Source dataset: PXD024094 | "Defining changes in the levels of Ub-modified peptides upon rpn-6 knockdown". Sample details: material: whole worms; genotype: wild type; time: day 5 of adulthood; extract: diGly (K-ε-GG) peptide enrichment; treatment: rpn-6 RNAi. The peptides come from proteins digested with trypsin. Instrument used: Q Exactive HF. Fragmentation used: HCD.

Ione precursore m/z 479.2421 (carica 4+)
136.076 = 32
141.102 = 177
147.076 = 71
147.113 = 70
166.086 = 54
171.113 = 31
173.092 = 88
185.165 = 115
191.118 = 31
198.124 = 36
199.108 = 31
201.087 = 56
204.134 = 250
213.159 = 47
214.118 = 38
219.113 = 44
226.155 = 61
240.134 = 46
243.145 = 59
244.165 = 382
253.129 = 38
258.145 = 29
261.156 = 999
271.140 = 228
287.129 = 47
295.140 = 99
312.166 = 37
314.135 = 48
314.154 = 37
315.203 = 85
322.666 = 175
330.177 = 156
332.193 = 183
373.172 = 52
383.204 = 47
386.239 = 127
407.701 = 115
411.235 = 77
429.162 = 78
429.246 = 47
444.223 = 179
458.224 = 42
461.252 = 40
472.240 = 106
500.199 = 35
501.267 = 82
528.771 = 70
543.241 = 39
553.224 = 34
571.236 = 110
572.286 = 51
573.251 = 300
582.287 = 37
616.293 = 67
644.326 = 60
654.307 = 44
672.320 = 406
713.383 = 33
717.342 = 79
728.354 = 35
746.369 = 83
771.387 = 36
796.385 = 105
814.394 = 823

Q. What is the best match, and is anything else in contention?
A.
#1 AEKEDVVSK(gg)PTDDAAPK | near certain, 99%

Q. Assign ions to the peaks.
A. 147.113: y1; 171.113: PT-CO internal; 173.092: a2; 199.108: PT internal; 201.087: b2; 226.155: y2-H2O; 240.134: AAP internal; 244.165: y2; 258.145: EK internal; 287.129: b5(2+); 312.166: SK(gg)-H2O internal; 314.135: PTD internal; 315.203: y3; 330.177: SK(gg) internal; 373.172: KED internal; 386.239: y4; 407.701: y8(2+); 411.235: VSK(gg)-H2O internal; 429.162: PTDD internal; 429.246: VSK(gg) internal; 458.224: b4; 472.240: KEDV internal; 500.199: PTDDA internal; 501.267: y5; 528.771: y9(2+); 571.236: PTDDAA internal; 572.286: y10(2+); 573.251: b5; 616.293: y6; 644.326: a6; 654.307: b6-H2O; 672.320: b6; 717.342: y7; 771.387: b7; 796.385: y8-H2O; 814.394: y8